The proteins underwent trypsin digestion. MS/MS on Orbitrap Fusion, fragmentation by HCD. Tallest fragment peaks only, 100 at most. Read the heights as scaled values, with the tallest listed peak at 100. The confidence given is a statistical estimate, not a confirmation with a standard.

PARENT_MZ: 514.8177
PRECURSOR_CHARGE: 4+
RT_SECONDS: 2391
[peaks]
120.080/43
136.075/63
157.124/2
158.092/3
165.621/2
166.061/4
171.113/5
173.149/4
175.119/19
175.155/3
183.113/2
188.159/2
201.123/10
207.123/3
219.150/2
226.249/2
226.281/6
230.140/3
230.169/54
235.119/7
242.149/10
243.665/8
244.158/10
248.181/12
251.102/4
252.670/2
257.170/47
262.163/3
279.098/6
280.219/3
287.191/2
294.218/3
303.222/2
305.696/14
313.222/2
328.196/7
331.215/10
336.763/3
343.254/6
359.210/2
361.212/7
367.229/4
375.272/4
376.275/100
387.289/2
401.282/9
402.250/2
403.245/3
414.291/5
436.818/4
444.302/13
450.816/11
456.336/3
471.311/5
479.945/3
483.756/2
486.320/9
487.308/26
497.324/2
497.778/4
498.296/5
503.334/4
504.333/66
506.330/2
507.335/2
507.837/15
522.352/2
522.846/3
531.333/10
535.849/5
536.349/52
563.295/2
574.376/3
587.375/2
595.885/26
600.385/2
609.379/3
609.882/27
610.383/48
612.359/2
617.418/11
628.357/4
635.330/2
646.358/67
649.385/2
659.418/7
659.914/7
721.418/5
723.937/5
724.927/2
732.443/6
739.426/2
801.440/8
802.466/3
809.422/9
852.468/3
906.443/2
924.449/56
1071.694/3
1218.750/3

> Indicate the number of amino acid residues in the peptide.
It has 12 residues.

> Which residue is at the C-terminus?
K = lysine.

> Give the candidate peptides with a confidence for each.
[+229.1629]-K[+229.1629]LTVNGFVEPHK[+229.1629] [confident]

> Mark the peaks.
y_1 = 376.275, y_2^2 = 257.170, y_3 = 610.383, y_3^2 = 305.696, y_4 = 739.426, y_9^2 = 628.357, b_1^2 = 294.218, b_3^2 = 401.282, b_4^2 = 450.816, b_5^2 = 507.837, b_6 = 1071.694, b_6^2 = 536.349, b_7 = 1218.750, b_7^2 = 609.882, b_8^2 = 659.418, b_9^2 = 723.937, y_4-H2O = 721.418, y_4-H2O^2 = 361.212, immonium F = 120.080, tag ion = 230.169, b_8^2 13C = 659.914

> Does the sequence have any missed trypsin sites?
Cleavage did not occur after K1; the total is 1.

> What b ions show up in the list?
b1, b3, b4, b5, b6, b7, b8 and b9.

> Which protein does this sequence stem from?
Importin-11 (IPO11, Q9UI26), residues 220 to 231.

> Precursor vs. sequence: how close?
-1.6 ppm, based on a calculated m/z of 514.8185.